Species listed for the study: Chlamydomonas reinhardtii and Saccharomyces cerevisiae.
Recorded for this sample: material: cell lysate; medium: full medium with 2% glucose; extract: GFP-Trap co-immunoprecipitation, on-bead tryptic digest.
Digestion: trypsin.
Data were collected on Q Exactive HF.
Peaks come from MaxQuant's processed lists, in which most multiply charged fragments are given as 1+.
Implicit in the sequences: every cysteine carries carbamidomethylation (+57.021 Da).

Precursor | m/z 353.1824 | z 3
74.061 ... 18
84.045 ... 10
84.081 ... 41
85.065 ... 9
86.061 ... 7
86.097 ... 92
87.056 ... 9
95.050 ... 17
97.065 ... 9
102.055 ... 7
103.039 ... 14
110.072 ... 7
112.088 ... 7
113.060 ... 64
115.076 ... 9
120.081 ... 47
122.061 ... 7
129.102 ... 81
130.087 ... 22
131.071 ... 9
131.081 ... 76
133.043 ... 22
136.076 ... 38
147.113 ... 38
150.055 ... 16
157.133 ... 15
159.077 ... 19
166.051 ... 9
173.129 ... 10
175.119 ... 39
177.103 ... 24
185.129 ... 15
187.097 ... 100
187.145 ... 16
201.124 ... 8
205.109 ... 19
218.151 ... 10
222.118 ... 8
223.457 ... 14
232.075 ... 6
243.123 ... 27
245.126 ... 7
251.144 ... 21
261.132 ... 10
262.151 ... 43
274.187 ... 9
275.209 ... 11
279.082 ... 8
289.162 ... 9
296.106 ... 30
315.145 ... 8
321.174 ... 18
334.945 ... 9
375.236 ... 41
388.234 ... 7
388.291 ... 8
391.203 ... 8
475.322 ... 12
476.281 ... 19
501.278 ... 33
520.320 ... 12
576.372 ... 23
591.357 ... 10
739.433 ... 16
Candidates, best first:
1. SACYTSLKK, probability 99%
Modifications: only the fixed ones; Chemical formula: C45H76N12O15S; Share of listed intensity explained: 37%; From protein: Heat shock protein STI1 (STI1, P15705); Location: 47-55; Protein's organism: Saccharomyces cerevisiae; Order not shown by the fragments: S1-A2
Fragment matches: 86.097: L/I immonium, 129.102: y1-H2O, 131.081: a2, 84.081: K-NH3 immonium, 136.076: Y immonium, 147.113: y1, 576.372: y5, 130.087: y1-NH3, 133.043: C(cam) immonium, 159.077: b2, 74.061: y1^2, 739.433: y6, 475.322: y4, 275.209: y2, 388.291: y3